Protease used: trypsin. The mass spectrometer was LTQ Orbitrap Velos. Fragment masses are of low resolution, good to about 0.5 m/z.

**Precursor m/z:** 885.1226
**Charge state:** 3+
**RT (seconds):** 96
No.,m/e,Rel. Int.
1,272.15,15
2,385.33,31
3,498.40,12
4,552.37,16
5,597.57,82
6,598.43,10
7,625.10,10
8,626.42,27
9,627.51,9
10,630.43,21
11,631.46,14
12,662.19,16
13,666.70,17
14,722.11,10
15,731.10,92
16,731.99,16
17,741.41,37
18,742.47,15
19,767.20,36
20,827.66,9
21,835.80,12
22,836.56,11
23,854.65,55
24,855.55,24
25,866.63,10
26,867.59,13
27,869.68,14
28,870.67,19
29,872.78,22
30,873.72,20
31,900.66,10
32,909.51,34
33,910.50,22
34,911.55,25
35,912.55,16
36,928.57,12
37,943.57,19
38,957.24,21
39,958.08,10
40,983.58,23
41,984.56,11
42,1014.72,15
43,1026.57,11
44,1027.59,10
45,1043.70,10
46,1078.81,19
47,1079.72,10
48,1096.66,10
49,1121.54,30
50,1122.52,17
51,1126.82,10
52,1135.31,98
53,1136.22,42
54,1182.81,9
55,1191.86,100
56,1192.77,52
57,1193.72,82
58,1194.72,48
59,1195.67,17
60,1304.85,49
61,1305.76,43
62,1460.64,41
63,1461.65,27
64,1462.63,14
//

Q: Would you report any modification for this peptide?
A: Yes, it carries carbamidomethylation on C3.

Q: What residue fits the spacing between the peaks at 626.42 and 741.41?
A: The interval measures 114.99 and matches aspartate (D), residue mass 115.03.

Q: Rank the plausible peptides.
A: AQC[Carbamidomethyl]LAHDLPDPLEPLEIDGALLPR
Confidence: 0.99

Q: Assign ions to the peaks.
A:
ion	m/z
y2+	272.15
y3+	385.33
y4+	498.40
y5-NH3+	552.37
y11++	597.57
y6+	626.42
y6+ 13C	627.51
y12++	662.19
b12++	666.70
b13++	731.10
y7+	741.41
y7+ 13C	742.47
y14++	767.20
b15++	835.80
y8+	854.65
y8+ 13C	855.55
b16++	900.66
b8+	909.51
b8+ 13C	910.50
b17++	957.24
y9+	983.58
y9+ 13C	984.56
b18++	1014.72
b20++	1078.81
y10+	1096.66
b10+	1121.54
b10+ 13C	1122.52
b21++	1135.31
b22-H2O++	1182.81
b22++	1191.86
y11+	1193.72
y11+ 13C	1194.72
b13+	1460.64
b13+ 13C	1461.65

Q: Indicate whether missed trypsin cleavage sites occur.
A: Missed sites: 0.

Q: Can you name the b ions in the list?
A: b8, b10, b12, b13, b15, b16, b17, b18, b20, b21 and b22.